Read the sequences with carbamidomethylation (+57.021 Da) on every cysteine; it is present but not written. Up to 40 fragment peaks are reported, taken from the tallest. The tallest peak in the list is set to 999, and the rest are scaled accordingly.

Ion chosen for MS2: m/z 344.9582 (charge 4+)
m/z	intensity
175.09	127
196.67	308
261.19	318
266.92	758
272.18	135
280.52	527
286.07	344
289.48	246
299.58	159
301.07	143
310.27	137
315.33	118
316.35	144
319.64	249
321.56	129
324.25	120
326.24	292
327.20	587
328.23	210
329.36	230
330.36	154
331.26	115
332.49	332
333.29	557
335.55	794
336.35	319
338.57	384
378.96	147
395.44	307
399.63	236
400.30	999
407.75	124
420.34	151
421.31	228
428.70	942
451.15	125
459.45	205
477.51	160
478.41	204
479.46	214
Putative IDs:
- GR(+10)PVTGPGNR(+10)PLK(+8) (prob. 85%)
- something else (prob. 15%)
Formula: C40[13C]18H101N11[15N]10O16; Monoisotopic mass: 1375.8043 Da; Error: -0.4 ppm; Share of listed intensity explained: 25%; Bonds covered: 3 of 12; Order taken from the database: G1-V4, P7-K13
Interpreted peaks: y7 2+ 400.30, y8 2+ 428.70, b7 2+ or b10 3+ 338.57, b5 2+ 261.19, y9 2+ 479.46, b4 420.34

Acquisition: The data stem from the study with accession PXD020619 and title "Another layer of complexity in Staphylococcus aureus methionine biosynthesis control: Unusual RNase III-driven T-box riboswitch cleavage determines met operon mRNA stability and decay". Origin (species): Staphylococcus aureus subsp. aureus str. Newman. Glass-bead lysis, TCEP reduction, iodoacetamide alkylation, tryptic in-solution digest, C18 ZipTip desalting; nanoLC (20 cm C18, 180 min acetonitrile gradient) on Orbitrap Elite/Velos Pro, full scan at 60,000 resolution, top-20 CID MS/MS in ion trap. Enzyme: trypsin. These are CID spectra. The fragment scans are low resolution (about ±0.5 m/z).